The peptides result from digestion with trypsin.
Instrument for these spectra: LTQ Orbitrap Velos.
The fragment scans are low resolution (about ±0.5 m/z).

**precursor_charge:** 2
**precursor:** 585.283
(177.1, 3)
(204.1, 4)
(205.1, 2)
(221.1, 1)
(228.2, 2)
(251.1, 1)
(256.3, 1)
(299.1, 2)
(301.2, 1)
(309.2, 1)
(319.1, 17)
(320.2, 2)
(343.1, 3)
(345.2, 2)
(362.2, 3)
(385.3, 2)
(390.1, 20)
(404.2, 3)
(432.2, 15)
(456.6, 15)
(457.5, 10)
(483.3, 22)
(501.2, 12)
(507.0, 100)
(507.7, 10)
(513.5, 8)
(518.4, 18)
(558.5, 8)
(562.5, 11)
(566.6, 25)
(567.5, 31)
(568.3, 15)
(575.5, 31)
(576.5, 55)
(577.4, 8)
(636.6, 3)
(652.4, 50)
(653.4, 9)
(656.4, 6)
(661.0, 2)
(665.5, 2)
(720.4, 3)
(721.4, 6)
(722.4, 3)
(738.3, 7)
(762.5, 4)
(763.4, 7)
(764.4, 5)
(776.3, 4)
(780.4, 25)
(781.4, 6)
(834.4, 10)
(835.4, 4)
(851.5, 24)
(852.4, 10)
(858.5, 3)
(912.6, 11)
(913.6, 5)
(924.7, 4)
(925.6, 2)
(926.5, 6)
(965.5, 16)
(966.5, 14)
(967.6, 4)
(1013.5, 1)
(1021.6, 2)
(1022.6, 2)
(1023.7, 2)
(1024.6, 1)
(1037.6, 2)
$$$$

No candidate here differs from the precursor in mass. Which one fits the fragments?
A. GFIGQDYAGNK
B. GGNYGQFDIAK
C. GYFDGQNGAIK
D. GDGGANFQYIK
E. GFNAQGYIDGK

The answer is E. Matching the b and y ions to the spectrum gives 6 for A, 4 for B, 3 for C, 1 for D and 15 for E.

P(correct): 99%
What each peak is: 177.1 [a2]; 204.1 [y2]; 319.1 [b3 or y3]; 362.2 [a4]; 390.1 [b4]; 432.2 [y4]; 483.3 [y9(2+)]; 501.2 [b5-NH3]; 518.4 [b5]; 575.5 [b6]; 576.5 [p-H2O(2+)]; 652.4 [y6]; 653.4 [y6 13C]; 720.4 [b7-H2O]; 721.4 [b7-NH3]; 722.4 [b7-NH3 13C]; 738.3 [b7]; 762.5 [y7-H2O]; 763.4 [y7-NH3]; 780.4 [y7]; 781.4 [y7 13C]; 834.4 [b8-NH3 or y8-NH3]; 851.5 [y8 or b8]; 965.5 [y9]; 1023.7 [b10]; 1024.6 [b10 13C]